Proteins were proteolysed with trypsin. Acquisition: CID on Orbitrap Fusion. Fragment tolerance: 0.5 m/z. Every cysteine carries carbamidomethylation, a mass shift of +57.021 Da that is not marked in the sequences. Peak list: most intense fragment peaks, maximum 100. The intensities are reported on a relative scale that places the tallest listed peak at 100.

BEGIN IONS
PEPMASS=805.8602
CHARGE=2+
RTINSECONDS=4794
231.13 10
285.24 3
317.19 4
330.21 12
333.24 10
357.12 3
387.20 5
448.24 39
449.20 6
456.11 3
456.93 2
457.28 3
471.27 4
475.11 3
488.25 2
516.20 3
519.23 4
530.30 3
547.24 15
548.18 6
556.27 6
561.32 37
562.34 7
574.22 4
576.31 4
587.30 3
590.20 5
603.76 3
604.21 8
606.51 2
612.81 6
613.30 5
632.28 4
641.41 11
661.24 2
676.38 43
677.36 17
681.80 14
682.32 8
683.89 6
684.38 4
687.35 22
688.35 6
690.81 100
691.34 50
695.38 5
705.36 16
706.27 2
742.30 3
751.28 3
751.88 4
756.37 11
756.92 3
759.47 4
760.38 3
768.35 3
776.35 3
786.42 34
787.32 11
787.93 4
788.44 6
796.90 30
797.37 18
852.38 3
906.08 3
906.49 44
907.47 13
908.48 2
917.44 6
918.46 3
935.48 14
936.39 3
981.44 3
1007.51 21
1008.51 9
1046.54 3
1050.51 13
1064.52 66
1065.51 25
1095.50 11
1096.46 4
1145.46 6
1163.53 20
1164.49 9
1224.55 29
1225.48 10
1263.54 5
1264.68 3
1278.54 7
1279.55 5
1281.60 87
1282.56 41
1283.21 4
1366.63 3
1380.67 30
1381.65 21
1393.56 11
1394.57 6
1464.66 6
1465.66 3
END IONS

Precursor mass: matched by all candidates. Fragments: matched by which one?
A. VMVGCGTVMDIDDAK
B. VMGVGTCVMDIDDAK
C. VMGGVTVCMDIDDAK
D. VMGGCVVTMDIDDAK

A, namely VMVGCGTVMDIDDAK.

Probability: 0.99
Peak annotations:
| m/z | ion |
|---|---|
| 690.81 | y(13)++ |
| 1281.60 | y(12) |
| 1064.52 | y(10) |
| 906.49 | y(8) |
| 676.38 | y(6) |
| 1282.56 | y(12) M+1 |
| 448.24 | y(4) |
| 561.32 | y(5) |
| 786.42 | b(8)-H2O |
| 1380.67 | y(13) |
| 796.90 | precursor-H2O++ |
| 1224.55 | y(11) |
| 1065.51 | y(10) M+1 |
| 687.35 | b(7)-H2O |
| 1381.65 | y(13) M+1 |
| 1007.51 | y(9) |
| 1163.53 | b(11) |
| 677.36 | y(6) M+1 |
| 705.36 | b(7) |
| 547.24 | b(5) |
| 935.48 | b(9) |
| 681.80 | y(13)-H2O++ |
| 907.47 | y(8) M+1 |
| 1050.51 | b(10) |
| 330.21 | b(3) |
| 1393.56 | b(13) |
| 756.37 | y(14)++ |
| 641.41 | y(12)++ |
| 787.32 | b(8)-H2O M+1 |
| 333.24 | y(3) |
| 231.13 | b(2) |
| 1225.48 | y(11) M+1 |
| 1164.49 | b(11) M+1 |
| 1008.51 | y(9) M+1 |
| 604.21 | b(6) |
| 1278.54 | b(12) |
| 562.34 | y(5) M+1 |
| 688.35 | b(7)-H2O M+1 |
| 917.44 | b(9)-H2O |
| 1394.57 | b(13) M+1 |
| 612.81 | y(11)++ |
| 1145.46 | b(11)-H2O |
| 548.18 | b(5) M+1 |
| 449.20 | y(4) M+1 |
| 1464.66 | b(14) |
| 1279.55 | b(12) M+1 |
| 387.20 | b(4) |
| 1263.54 | y(12)-H2O |
| 519.23 | a(5) |
| 576.31 | a(6) |
| 918.46 | b(9)-H2O M+1 |
| 936.39 | b(9) M+1 |
| 1046.54 | y(10)-H2O |
| 1264.68 | y(12)-H2O M+1 |
| 1465.66 | b(14) M+1 |
| 706.27 | b(7) M+1 |